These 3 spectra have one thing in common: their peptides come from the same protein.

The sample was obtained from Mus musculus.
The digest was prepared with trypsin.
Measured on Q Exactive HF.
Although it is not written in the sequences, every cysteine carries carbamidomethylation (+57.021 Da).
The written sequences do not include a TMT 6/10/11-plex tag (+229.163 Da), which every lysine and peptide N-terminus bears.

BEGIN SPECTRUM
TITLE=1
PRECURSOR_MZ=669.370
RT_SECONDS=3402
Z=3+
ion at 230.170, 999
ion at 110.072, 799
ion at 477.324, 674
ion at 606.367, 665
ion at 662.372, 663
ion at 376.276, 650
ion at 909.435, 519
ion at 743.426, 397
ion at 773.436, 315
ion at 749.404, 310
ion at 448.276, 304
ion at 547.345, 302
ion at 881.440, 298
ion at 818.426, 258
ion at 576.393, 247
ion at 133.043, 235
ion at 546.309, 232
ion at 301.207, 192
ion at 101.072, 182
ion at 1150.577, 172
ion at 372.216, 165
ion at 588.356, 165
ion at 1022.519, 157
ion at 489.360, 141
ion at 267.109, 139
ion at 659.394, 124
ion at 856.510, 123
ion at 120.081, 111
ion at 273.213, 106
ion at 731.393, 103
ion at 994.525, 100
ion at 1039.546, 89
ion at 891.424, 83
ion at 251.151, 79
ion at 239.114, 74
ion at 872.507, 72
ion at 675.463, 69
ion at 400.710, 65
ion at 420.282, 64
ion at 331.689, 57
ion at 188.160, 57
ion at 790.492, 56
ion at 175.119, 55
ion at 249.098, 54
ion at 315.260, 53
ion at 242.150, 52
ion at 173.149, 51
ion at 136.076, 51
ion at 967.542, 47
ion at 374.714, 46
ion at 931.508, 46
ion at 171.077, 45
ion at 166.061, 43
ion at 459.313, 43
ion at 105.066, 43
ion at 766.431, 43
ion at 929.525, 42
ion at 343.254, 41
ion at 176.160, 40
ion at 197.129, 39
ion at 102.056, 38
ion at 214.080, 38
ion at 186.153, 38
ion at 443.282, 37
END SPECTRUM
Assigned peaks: 376.276 -> y1 +K | 477.324 -> y2 +T | 606.367 -> y3 +E | 743.426 -> y4 +H | 372.216 -> y4 2+ | 856.510 -> y5 +L | 301.207 -> b1 +A | 448.276 -> b2 +F | 547.345 -> b3 +V | 662.372 -> b4 +D | 749.404 -> b5 +S | 909.435 -> b6 +C | 1022.519 -> b7 +L | 1150.577 -> b8 +Q | 459.313 -> y2-H2O | 588.356 -> y3-H2O | 967.542 -> y6-NH3 | 731.393 -> b5-H2O | 891.424 -> b6-H2O | 273.213 -> a1 | 420.282 -> a2 | 881.440 -> a6 | 994.525 -> a7 | 239.114 -> internal HE-CO | 242.150 -> internal LQ | 249.098 -> internal HE-H2O | 251.151 -> internal LH | 267.109 -> internal HE | 101.072 -> imm Q | 102.056 -> imm E | 110.072 -> imm H | 120.081 -> imm F | 133.043 -> imm C(cam) | 230.170 -> cleaved tag
Ranked matches: {"AFVDSCLQLHETK": "99%"}
Probable co-eluting peptide: TSQLNVGTSTDVSLK [z=3] - 489.360 -> y2 | 546.309 -> b3 | 576.393 -> y3 | 659.394 -> b4 | 675.463 -> y4 | 773.436 -> b5 | 790.492 -> y5 | 872.507 -> b6 | 929.525 -> b7

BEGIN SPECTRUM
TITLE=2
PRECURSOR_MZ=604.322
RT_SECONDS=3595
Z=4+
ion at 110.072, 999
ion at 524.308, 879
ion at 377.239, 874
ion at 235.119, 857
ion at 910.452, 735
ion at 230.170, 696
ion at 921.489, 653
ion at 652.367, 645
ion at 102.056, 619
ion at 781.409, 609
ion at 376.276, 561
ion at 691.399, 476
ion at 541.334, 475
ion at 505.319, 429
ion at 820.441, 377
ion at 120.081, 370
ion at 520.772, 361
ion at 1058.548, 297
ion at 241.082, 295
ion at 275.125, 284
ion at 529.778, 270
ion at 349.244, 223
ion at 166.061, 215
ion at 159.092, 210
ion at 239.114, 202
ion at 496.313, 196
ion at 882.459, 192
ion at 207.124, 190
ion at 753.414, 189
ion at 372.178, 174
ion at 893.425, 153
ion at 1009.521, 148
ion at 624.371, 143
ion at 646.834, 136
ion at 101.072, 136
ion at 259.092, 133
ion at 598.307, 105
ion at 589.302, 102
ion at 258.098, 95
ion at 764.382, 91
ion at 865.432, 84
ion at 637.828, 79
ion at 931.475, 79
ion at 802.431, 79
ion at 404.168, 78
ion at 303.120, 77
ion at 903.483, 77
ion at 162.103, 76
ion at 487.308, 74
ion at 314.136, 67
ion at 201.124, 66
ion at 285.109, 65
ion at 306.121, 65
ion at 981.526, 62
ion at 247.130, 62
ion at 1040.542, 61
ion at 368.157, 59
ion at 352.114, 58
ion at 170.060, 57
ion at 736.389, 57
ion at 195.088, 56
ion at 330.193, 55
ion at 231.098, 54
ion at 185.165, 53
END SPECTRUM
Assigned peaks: 376.276 -> y1 +K | 505.319 -> y2 +E | 691.399 -> y3 +W | 820.441 -> y4 +E | 921.489 -> y5 +T | 1058.548 -> y6 +H | 529.778 -> y6 2+ | 598.307 -> y7 2+ +H | 646.834 -> y8 2+ +P | 377.239 -> b1 +F | 524.308 -> b2 +F | 652.367 -> b3 +Q | 781.409 -> b4 +E | 910.452 -> b5 +E | 1009.521 -> b6 +V | 487.308 -> y2-H2O | 802.431 -> y4-H2O | 903.483 -> y5-H2O | 1040.542 -> y6-H2O | 520.772 -> y6-H2O 2+ | 589.302 -> y7-H2O 2+ | 637.828 -> y8-H2O 2+ | 764.382 -> b4-NH3 | 893.425 -> b5-NH3 | 349.244 -> a1 | 496.313 -> a2 | 624.371 -> a3 | 753.414 -> a4 | 882.459 -> a5 | 981.526 -> a6 | 207.124 -> internal PH-CO | 231.098 -> internal TE | 235.119 -> internal PH | 239.114 -> internal HT | 241.082 -> internal EE-H2O | 247.130 -> internal HH-CO | 259.092 -> internal EE | 275.125 -> internal HH | 368.157 -> internal HTE | 372.178 -> internal PHH | 101.072 -> imm Q | 102.056 -> imm E | 110.072 -> imm H | 120.081 -> imm F | 159.092 -> imm W | 230.170 -> cleaved tag
Ranked matches: {"FFQEEVIPHHTEWEK": "99%"}

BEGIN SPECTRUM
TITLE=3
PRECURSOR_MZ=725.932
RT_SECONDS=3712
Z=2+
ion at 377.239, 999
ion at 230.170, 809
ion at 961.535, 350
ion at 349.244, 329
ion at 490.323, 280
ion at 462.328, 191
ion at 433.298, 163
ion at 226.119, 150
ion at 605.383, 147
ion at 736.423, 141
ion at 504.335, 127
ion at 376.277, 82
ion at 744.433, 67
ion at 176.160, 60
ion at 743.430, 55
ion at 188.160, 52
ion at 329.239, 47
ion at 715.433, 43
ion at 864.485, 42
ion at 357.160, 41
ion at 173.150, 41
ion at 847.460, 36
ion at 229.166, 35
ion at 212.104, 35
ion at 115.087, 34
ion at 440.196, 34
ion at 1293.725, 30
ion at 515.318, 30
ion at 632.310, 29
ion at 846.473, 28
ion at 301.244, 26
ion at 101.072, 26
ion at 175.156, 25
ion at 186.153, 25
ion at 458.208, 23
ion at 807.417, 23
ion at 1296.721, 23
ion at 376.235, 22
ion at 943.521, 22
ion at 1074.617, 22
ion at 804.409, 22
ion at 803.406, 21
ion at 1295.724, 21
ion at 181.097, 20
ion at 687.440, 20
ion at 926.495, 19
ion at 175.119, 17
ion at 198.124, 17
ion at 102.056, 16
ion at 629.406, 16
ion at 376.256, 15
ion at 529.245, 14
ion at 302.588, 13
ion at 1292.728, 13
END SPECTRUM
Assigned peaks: 376.277 -> y1 +K | 433.298 -> y2 +G | 504.335 -> y3 +A | 605.383 -> y4 +T | 736.423 -> y5 +M | 864.485 -> y6 +Q | 961.535 -> y7 +P | 1074.617 -> y8 +I | 377.239 -> b1 +F | 490.323 -> b2 +I | 715.433 -> b4 +PQ | 846.473 -> b5 +M | 847.460 -> y6-NH3 | 943.521 -> y7-H2O | 349.244 -> a1 | 462.328 -> a2 | 687.440 -> a4 | 198.124 -> internal PQ-CO | 226.119 -> internal PQ | 357.160 -> internal PQM | 458.208 -> internal PQMT | 529.245 -> internal PQMTA | 101.072 -> imm Q | 230.170 -> cleaved tag
Ranked matches: {"FIPQMTAGK": "99%"}

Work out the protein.
Long-chain specific acyl-CoA dehydrogenase, mitochondrial (Acadl, P51174).

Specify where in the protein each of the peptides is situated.
FFQEEVIPHHTEWEK (67-81), FIPQMTAGK (157-165), AFVDSCLQLHETK (346-358).

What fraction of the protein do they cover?
The sequence coverage is 37 of 430 residues, equal to 9%.